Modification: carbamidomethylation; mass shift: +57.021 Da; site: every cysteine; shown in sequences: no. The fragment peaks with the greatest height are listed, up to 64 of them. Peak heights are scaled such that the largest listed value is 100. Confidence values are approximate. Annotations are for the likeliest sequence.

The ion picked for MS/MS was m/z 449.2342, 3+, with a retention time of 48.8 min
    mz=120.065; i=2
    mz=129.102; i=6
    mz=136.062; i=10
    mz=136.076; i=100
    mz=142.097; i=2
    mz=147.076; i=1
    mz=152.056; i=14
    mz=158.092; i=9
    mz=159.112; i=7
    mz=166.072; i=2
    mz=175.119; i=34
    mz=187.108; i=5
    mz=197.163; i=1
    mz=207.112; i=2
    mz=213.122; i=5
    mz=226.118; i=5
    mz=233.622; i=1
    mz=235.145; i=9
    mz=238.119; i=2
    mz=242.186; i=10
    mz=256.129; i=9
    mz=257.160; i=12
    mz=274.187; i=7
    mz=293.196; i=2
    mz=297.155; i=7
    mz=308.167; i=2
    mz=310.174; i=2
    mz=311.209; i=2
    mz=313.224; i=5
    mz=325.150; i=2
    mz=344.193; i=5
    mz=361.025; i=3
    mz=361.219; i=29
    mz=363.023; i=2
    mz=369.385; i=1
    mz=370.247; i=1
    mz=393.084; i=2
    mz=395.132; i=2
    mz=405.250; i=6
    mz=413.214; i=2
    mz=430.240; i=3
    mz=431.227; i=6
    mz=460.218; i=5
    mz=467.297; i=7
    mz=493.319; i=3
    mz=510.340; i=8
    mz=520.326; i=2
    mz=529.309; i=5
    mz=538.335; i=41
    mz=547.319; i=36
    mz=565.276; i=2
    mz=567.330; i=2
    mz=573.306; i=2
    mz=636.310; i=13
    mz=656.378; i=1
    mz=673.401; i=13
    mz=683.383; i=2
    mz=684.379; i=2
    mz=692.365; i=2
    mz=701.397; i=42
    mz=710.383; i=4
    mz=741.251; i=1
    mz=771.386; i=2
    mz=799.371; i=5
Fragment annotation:
Y immonium 136.08
y1-NH3 158.09
int(VS-CO) 159.11
y1 175.12
int(VS) 187.11
b2 242.19
y2-NH3 257.16
y2 274.19
b3-H3PO4 311.21
y3-NH3 344.19
y3 361.22
int(S(ph)VGA) 395.13
y4-H2O 430.24
y4-NH3 431.23
b5-H3PO4 467.30
y5-H2O 529.31
b6-H3PO4 538.34
y5 547.32
b5 565.28
b6 636.31
y6-H2O 692.37
b7-H3PO4 701.40
y6 710.38
b7 799.37
Leading candidate: KLS(ph)VGAYVSSVR
Certainty: 99%
Monoisotopic mass: 1344.6803 Da; Precursor error: +0.4 ppm; Share of listed intensity explained: 72%; Order not fixed by the main ion series: K1-L2, S3-G5, V8-S9

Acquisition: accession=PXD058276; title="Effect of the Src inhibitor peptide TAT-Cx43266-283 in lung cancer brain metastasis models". In terms of species, the sample is from Mus musculus. The study tests whether the Src inhibitor peptide TAT-Cx43266-283 acts against lung cancer brain metastasis, using cancer stem cells from the murine LLC lung cancer line in vitro and as intracranial implants in immunocompetent mice. Phosphoproteomics of cells or brain tumour tissue was used to find signalling pathways changed by the peptide. Lysis in 8 M urea/HEPES with phosphatase inhibitors, reduction with DTT, alkylation with iodoacetamide, immobilized trypsin digestion, AssayMAP Bravo desalting and TiO2 phosphopeptide enrichment; LC-MS/MS on a Q Exactive. The sample: extract: phosphopeptides (titanium dioxide enrichment). The proteins were cleaved with trypsin. Note that the instrument was Q Exactive.